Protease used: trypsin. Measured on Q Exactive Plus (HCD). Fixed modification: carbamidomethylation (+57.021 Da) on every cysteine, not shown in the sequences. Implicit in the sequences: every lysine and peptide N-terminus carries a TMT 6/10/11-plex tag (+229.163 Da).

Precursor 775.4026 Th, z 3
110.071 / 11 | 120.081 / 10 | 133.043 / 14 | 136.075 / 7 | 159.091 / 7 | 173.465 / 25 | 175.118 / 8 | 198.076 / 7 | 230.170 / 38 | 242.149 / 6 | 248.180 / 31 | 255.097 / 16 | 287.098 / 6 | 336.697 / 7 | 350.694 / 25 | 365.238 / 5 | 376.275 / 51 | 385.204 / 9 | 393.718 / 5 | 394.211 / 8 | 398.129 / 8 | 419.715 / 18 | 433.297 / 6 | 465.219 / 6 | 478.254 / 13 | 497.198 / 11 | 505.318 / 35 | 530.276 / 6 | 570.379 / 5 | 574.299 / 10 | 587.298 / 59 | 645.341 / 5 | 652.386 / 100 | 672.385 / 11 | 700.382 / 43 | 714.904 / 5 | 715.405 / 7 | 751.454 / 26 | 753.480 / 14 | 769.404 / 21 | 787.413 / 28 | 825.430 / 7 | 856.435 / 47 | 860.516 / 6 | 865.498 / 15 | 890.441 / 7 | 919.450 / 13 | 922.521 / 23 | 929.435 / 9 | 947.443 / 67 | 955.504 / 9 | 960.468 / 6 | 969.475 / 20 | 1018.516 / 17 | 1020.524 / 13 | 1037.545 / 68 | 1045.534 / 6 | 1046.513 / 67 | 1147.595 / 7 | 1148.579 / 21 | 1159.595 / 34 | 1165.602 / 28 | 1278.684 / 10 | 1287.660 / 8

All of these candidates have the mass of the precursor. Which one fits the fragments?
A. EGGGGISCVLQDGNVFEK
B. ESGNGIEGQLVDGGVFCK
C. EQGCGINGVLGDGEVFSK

The answer is A. Totals of matched b and y ions: 18 for A, 3 for B and 1 for C.

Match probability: 99%
Matched peaks: y3 652.386; y7 1037.545; b9 1046.513; b8 947.443; b5 587.298; y1 376.275; b6 700.382; intact tag 230.170; y2 505.318; b10 1159.595; y8 1165.602; b7 787.413; y4 751.454; y6 922.521; y8-NH3 1148.579; y11^2 769.404; a9 1018.516; y5 865.498; immonium C(cam) 133.043; a8 919.450; y7-NH3 1020.524; a6 672.385; immonium F 120.081; y9 1278.684; y8-H2O^2 574.299; b8-H2O 929.435; b11 1287.660; y8-H2O 1147.595; internal LQ 242.149; internal DGN 287.098; b4 530.276